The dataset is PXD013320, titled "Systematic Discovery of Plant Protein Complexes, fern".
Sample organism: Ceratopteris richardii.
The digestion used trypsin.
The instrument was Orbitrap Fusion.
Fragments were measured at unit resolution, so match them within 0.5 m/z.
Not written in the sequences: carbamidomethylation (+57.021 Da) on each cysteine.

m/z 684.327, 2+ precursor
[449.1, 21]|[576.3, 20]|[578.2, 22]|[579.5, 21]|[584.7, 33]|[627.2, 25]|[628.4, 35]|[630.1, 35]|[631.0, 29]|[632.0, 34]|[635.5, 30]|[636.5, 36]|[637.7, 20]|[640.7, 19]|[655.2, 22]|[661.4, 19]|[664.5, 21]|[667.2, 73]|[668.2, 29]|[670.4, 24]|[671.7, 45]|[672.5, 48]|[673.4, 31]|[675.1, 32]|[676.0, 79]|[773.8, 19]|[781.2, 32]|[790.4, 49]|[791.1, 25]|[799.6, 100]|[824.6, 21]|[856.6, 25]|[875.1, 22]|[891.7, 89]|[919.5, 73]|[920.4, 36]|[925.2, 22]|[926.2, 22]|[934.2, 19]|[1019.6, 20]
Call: DSFVETLDGWAK
Confidence in the match: 0.90
PTMs: none; Bond coverage: 3 of 11; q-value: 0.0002; From protein: Acetyl-CoA carboxylase (KP509_39G027900, A0A8T2Q013); Position in protein: 1846-1857; Residues the ladder does not order: D1-V4, T6-L7, D8-K12
Identified fragments: 449.1 is b4; 576.3 is y5; 578.2 is b5; 661.4 is b6-H2O; 675.1 is p-H2O++; 790.4 is y7; 919.5 is y8; 920.4 is y8 13C